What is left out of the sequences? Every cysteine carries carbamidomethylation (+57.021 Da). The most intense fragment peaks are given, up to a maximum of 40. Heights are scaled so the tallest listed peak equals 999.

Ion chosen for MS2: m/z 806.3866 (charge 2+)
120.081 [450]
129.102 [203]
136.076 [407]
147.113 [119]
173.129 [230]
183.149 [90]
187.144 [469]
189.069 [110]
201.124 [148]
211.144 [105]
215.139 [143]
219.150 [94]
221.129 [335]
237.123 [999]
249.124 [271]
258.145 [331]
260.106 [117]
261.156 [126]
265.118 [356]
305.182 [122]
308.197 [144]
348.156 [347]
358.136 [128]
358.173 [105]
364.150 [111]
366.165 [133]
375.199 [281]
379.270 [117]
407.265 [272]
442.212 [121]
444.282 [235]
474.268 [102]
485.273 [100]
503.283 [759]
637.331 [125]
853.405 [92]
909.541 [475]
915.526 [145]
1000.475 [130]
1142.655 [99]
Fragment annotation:
  147.11 y(1) +K
  261.16 y(2) +N
  375.20 y(3) +N
  474.27 y(4) +V
  637.33 y(5) +Y
  853.41 y(7) +TD
  1000.48 y(8) +F
  265.12 b(2) +TY
  366.17 b(3) +T
  129.10 y(1)-H2O
  358.17 y(3)-NH3
  348.16 b(3)-H2O
  237.12 a(2)
  221.13 internal TF-CO
  249.12 internal TF
  364.15 internal FTD
  120.08 immonium F
  136.08 immonium Y
Proposed sequence: TYTFVFTDYVNNK (prob. 99%)
Modifications: none
Chemical formula: C76H106N16O23
Monoisotopic mass: 1610.7617 Da
Precursor error: -1.9 ppm
Share of listed intensity explained: 51%
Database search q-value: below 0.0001
Protein's organism: Staphylococcus aureus

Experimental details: Sample: Staphylococcus aureus. Recorded for this sample: strain: SA191REV (sequence type 239); material: cells; medium: LB. Enzyme used for proteolysis: trypsin. Measurements were performed with Q Exactive HF as the instrument.